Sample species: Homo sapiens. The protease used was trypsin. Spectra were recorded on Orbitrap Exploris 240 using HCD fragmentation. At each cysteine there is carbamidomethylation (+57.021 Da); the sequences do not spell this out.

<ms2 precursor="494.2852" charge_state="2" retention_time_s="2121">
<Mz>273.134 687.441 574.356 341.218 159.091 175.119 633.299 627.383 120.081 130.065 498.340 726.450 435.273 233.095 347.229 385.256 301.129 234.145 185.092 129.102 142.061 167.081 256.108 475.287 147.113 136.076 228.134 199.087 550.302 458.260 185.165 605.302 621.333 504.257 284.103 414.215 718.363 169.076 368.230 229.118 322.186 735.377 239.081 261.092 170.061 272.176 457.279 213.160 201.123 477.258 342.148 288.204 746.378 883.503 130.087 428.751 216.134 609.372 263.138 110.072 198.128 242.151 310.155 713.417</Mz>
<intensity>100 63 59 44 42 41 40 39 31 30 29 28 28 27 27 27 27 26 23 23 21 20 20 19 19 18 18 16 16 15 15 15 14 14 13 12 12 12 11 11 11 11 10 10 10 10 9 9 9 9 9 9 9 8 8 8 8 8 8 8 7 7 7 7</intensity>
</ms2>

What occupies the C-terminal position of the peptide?
K, that is, lysine.

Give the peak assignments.
mz,ion
147.113,y1 +K
234.145,y2 +S
347.229,y3 +L
475.287,y4 +Q
574.356,y5 +V
687.441,y6 +I
301.129,b2 +NW
414.215,b3 +I
129.102,y1-18
130.087,y1-17
216.134,y2-18
457.279,y4-18
458.260,y4-17
428.751,y7-17^2
284.103,b2-17
273.134,a2
341.218,int. IVQ
159.091,imm W

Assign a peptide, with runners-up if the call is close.
NWIVQLSK
Probability: 0.99

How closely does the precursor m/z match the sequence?
Error in ppm: +0.9 (calculated m/z 494.2847).

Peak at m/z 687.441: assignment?
Assignment for m/z 687.441: y6, i.e. the last 6 residues (IVQLSK), charge 1+.

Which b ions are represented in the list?
b2 and b3.